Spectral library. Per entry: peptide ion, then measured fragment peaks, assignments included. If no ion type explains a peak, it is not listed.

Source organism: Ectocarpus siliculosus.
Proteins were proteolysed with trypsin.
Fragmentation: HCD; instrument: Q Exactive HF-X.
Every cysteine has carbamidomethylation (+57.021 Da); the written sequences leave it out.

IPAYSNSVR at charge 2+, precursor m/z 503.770
70.066 53 = immonium P
72.082 45 = immonium V
86.097 91 = immonium L/I
136.076 20 = immonium Y
175.119 35 = y1
183.149 14 = a2
211.143 12 = b2
447.228 100 = y8²⁺
562.294 21 = y5
725.358 39 = y6
796.395 48 = y7
893.443 19 = y8
Confidence in the match: very high, 99%

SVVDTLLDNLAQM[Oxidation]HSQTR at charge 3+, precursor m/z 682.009
159.113 100 = a2
175.119 27 = y1
187.108 64 = b2
276.170 13 = y2
298.139 11 = internal VDT-H2O
316.152 10 = internal VDT
343.163 10 = internal LDN
491.262 15 = y4
601.288 12 = y10²⁺
628.316 14 = y5
658.803 14 = y11²⁺
715.344 35 = y12²⁺
771.895 12 = y13²⁺
822.402 15 = y14²⁺
839.414 13 = y7-CH4SO
879.931 17 = y15²⁺
903.406 15 = y7
910.445 14 = y8-CH4SO
929.459 15 = y16²⁺
974.439 14 = y8
1087.549 10 = y9
1316.613 10 = y11
Confidence in the match: very high, 99%

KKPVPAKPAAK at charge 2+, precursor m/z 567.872
84.082 73 = immonium K-NH3
101.108 10 = a1
129.103 100 = y1-H2O
130.087 2 = y1-NH3
147.114 5 = y1
169.098 2 = internal PA
169.134 22 = internal PV-CO
197.129 21 = internal PV
200.140 1 = y2-H2O
218.150 4 = y2
226.156 2 = internal KP
239.188 5 = b2-H2O
240.136 2 = internal PAA
240.172 11 = b2-NH3
257.198 41 = b2
297.193 28 = internal PAK
325.224 4 = internal KPV
341.717 24 = y7²⁺
365.222 3 = internal PVPA
368.231 2 = y4-H2O
386.241 24 = y4
391.251 1 = y8²⁺
439.778 16 = y9²⁺
453.319 7 = b4
493.316 7 = internal PVPAK
494.819 3 = b10²⁺
495.317 4 = y10-NH3²⁺
503.826 23 = y10²⁺
514.338 3 = y5
536.323 4 = internal PAKPAA
558.871 2 = precursor-H2O²⁺
585.370 1 = y6
682.426 61 = y7
749.506 2 = b7
781.497 4 = y8
878.548 92 = y9
988.627 1 = b10
1006.642 3 = y10
Confidence in the match: very high, 99%

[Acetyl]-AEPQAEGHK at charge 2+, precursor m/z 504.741
70.066 28 = immonium P
84.046 15 = immonium E-H2O
84.081 41 = immonium K-NH3
101.071 15 = immonium Q
102.055 65 = immonium E
110.072 24 = immonium H
114.055 33 = b1
129.103 100 = y1-H2O
130.087 35 = y1-NH3
147.113 72 = y1
284.171 16 = y2
341.195 10 = y3
374.691 17 = y7-H2O²⁺
383.696 89 = y7²⁺
439.211 17 = y8-H2O²⁺
470.239 11 = y4
541.276 19 = y5
766.387 47 = y7
Confidence in the match: very high, 99%

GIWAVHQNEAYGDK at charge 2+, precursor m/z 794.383
110.072 24 = immonium H
129.103 46 = y1-H2O
130.087 20 = y1-NH3
136.076 27 = immonium Y
143.118 28 = a2
147.113 38 = y1
159.092 100 = immonium W
171.113 11 = b2
201.087 9 = internal EA
237.135 11 = internal VH
258.124 18 = internal WA
262.140 16 = y2
266.124 7 = internal HQ
319.161 41 = y3
357.193 69 = b3
400.234 8 = a4
428.230 62 = b4
482.221 25 = y4
499.302 6 = a5
527.300 9 = b5
531.235 35 = y9²⁺
553.263 18 = y5
580.768 10 = y10²⁺
581.267 13 = y10²⁺ iso1
616.286 15 = y11²⁺
664.365 15 = b6
682.305 8 = y6
700.814 8 = y12-NH3²⁺
709.329 41 = y12²⁺
785.372 7 = precursor-H2O²⁺
785.875 14 = precursor-NH3²⁺
792.420 11 = b7
796.344 23 = y7
907.373 18 = y8-NH3
924.405 30 = y8
1035.498 8 = b9
1061.466 78 = y9
1106.537 11 = b10
1160.537 27 = y10
1231.568 20 = y11
1269.593 7 = b11
1417.627 6 = y12
Confidence in the match: very high, 99%